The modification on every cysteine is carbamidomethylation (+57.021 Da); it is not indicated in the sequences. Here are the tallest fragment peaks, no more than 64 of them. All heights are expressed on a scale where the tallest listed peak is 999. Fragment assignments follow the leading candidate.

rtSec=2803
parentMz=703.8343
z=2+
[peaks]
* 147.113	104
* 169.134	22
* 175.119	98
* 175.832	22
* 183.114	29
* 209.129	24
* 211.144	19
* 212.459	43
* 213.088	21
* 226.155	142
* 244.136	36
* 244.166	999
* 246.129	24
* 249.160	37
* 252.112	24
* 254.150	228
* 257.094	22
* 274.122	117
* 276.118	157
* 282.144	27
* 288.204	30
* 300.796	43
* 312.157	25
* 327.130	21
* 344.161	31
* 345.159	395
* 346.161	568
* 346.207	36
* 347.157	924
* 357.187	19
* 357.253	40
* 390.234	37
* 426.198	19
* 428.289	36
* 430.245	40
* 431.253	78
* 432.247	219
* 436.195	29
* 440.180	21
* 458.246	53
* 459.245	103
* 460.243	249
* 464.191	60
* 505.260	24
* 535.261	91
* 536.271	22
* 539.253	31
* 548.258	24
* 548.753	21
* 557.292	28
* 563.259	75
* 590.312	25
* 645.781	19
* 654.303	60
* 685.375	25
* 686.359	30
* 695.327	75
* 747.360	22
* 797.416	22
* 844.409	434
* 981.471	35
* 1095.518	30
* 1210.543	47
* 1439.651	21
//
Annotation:
ion	m/z
y1 +R	175.119
y7	747.360
y8 +P	844.409
y9 +H	981.471
y10 +N	1095.518
y10 2+	548.258
y11 +D	1210.543
y12 2+ +P	654.303
b3 +VPD	312.157
b4 +N	426.198
b5 +H	563.259
y4-NH3	357.187
y12-NH3 2+	645.781
a2	169.134
a5	535.261
precursor-NH3 2+	695.327
Candidate sequences:
1) VPDNHPNCVGAAR (secure)
Monoisotopic mass: 1405.6521 Da
Mass error: +1.4 ppm
Matched intensity: 17%
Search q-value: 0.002
Precursor neutral mass: 1405.654 Da
Order taken from the database: N7-A12

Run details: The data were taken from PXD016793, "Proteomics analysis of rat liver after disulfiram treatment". Biological source: Rattus norvegicus. Sample details: strain: Sprague-Dawley; material: liver; treatment: none (standard diet alone); dose: 0 mg/kg body weight; medium: standard diet; time: 12 weeks. Enzyme: trypsin. Measured on Q Exactive (HCD).